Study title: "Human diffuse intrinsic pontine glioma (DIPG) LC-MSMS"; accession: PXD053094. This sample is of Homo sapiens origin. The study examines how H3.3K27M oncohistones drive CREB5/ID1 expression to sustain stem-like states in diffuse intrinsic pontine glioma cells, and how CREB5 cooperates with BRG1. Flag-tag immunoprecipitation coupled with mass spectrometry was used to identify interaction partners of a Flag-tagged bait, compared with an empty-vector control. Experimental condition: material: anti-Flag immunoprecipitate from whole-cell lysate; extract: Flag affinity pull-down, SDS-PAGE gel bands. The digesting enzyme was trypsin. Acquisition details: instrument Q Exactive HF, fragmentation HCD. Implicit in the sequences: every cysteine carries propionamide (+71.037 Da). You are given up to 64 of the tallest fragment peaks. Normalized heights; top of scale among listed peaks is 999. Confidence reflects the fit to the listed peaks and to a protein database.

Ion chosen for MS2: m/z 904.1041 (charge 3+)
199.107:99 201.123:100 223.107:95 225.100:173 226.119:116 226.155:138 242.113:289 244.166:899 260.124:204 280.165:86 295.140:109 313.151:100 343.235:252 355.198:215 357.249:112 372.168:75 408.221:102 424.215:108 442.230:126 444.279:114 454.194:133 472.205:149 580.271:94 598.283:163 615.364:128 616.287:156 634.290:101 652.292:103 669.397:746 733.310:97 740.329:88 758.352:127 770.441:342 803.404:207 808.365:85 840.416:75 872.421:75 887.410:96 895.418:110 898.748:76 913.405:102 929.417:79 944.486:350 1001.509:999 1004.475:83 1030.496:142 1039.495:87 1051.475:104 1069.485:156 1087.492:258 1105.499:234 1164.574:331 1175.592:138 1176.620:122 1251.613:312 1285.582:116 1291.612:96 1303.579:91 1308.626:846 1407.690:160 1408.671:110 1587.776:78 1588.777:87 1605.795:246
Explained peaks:
199.107	int. TP
201.123	int. SI
226.119	int. PQ
226.155	y2-H2O
242.113	b3-H2O
244.166	y2
260.124	b3
295.140	int. PQS-H2O
313.151	int. PQS
355.198	b4-H2O
357.249	y3
442.230	b5-H2O
444.279	y4
472.205	int. PSEGT
616.287	b7-H2O
669.397	y6
770.441	y7
803.404	y15++
929.417	b10-H2O
944.486	y8
1001.509	y9
1030.496	y20-NH3++
1087.492	b12-H2O
1105.499	b12
1164.574	y10
1251.613	y11
1285.582	b14-H2O
1291.612	y12-NH3
1308.626	y12
1407.690	y13
1587.776	y15-H2O
1588.777	y15-NH3
1605.795	y15
Ranked matches:
1. TASISSSPSEGTPTVGSYGCTPQSLPK - 0.99
Chemical formula: C114H184N30O44S | Calculated mass: 2709.2803 Da | Precursor error: +3.7 ppm | Share of listed intensity explained: 71% | Backbone bonds with an ion: 13 of 26 | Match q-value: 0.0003 | Protein match: La-related protein 1 (LARP1, Q6PKG0) | Neutral mass: 2709.290 Da